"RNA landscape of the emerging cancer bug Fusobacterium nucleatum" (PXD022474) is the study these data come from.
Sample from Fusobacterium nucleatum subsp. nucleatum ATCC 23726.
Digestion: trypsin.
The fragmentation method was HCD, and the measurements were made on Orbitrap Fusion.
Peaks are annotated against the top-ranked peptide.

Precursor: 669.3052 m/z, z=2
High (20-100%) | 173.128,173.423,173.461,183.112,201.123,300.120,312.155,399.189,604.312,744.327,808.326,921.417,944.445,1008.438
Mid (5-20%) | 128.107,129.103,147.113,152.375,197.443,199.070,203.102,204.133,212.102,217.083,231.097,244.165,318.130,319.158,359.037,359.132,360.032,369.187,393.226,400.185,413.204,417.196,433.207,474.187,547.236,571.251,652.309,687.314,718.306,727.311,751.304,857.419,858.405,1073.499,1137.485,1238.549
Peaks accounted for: 808.33 (y8), 744.33 (y8-CH4SO), 173.13 (a2), 183.11 (b2-H2O), 201.12 (b2), 399.19 (b4-H2O), 312.16 (b3-H2O), 1008.44 (y10), 944.45 (y10-CH4SO), 300.12 (internal TES-H2O), 921.42 (y9), 417.20 (b4), 318.13 (internal TES), 751.30 (y7), 1137.49 (y11), 231.10 (internal TE), 547.24 (y5), 203.10 (internal TE-CO), 204.13 (y2), 217.08 (internal ES), 433.21 (y4), 1238.55 (y12), 147.11 (y1), 199.07 (internal ES-H2O), 129.10 (y1-H2O), 319.16 (y3)
Candidate sequences:
  VTESIGGM[Oxidation]NNDGK (confidence 99%)
PTMs: oxidation on M8
Calculated mass: 1336.5929 Da
Bond coverage: 11 of 12
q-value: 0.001
Precursor neutral mass: 1336.596 Da
Termini: one end was not made by the enzyme